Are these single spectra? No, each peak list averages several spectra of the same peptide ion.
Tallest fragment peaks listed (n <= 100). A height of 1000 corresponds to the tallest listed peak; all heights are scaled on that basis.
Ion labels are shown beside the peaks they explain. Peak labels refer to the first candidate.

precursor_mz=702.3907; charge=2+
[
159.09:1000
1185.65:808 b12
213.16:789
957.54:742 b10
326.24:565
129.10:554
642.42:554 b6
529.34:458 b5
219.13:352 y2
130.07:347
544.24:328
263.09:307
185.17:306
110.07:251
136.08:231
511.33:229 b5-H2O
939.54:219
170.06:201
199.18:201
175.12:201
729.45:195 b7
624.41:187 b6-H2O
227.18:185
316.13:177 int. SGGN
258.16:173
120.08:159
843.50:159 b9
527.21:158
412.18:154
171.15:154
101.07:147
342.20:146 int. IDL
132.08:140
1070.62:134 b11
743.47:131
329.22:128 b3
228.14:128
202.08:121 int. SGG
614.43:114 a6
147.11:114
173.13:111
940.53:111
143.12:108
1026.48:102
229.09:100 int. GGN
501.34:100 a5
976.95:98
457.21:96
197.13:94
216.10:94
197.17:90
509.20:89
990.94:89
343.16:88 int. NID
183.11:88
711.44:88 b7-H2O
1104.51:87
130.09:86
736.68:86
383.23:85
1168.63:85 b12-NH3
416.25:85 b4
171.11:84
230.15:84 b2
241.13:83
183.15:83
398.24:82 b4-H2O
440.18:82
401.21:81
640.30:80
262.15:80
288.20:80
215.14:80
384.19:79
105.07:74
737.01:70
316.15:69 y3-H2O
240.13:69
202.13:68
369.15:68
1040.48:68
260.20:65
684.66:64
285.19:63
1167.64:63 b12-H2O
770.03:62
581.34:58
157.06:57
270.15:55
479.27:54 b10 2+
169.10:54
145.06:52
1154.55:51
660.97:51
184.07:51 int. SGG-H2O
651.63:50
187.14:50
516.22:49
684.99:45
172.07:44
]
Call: KTVSIISGGNIDLS
Certainty: 0.99
Alternatives: nothing close
Modifications: none; Monoisotopic mass: 1402.7668 Da; Intensity explained: 34%; Source protein: L-threonine dehydratase catabolic TdcB (tdcB, P0AGF6); Organism: Escherichia coli; Order not shown by the fragments: K1-T2, L13-S14

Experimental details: In terms of species, the sample is from Escherichia coli. Spectra were acquired by HCD fragmentation.